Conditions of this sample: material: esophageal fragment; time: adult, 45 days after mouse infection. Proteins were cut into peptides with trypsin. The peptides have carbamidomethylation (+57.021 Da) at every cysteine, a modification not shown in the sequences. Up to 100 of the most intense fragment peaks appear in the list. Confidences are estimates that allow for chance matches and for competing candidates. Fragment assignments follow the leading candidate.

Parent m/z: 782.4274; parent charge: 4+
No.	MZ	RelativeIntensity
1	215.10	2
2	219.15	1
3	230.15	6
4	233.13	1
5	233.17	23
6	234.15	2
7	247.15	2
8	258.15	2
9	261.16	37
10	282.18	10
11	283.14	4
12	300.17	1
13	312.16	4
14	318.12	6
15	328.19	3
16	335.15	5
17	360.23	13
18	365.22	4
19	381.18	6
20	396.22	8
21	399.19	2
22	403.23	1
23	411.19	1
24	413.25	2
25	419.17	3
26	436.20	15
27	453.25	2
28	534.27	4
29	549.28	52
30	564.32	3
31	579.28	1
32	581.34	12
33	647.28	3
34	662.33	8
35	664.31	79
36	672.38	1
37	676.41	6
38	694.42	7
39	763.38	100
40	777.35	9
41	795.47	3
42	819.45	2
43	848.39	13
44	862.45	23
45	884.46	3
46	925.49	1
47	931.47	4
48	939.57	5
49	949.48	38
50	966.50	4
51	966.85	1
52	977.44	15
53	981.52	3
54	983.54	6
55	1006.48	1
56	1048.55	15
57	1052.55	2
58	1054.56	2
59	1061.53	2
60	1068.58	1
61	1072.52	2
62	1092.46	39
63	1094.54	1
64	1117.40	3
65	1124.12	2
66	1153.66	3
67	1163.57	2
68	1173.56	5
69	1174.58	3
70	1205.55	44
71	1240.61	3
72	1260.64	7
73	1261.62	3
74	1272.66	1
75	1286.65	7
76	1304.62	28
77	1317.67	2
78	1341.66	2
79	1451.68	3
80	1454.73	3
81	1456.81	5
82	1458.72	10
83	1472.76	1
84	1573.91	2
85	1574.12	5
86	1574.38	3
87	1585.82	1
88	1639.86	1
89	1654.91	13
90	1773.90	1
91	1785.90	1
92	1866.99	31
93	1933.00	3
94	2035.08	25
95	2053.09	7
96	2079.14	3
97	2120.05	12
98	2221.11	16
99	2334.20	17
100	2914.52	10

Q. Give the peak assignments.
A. 763.38 [y6] | 664.31 [y5] | 549.28 [y4] | 949.48 [y8] | 862.45 [y7] | 2334.20 [y21] | 2221.11 [y20] | 436.20 [y3] | 1048.55 [y9] | 2120.05 [y19] | 581.34 [int(PALNGK)] | 2914.52 [y27] | 1458.72 [y13] | 282.18 [int(IPA)] | 396.22 [int(PALN)] | 318.12 [y2-NH3] | 335.15 [y2] | 312.16 [int(PDV)] | 966.50 [y17^2+] | 931.47 [y8-H2O] | 328.19 [int(VDL)] | 419.17 [y3-NH3] | 2079.14 [b20] | 647.28 [y5-NH3] | 399.19 [int(PDVS)] | 1124.12 [b22-H2O^2+] | 413.25 [int(LNGK)] | 215.10 [int(DV)] | 453.25 [int(PALNG)] | 1163.57 [y10] | 300.17 [int(NGK)] | 411.19 [int(PTPD)]

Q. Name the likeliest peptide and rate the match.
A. VIPALNGKLTGMAFRVPTPDVSVVDLTCR
Est. probability: 99%
Alternative assignments: none
Likely co-fragmented peptide: IFVLDEADQMLDR [z=2] - 261.16 [b2] | 360.23 [b3] | 403.23 [y3] | 534.27 [y4] | 662.33 [y5] | 777.35 [y6] | 848.39 [y7] | 977.44 [y8] | 1092.46 [y9] | 1205.55 [y10] | 1304.62 [y11] | 1451.68 [y12]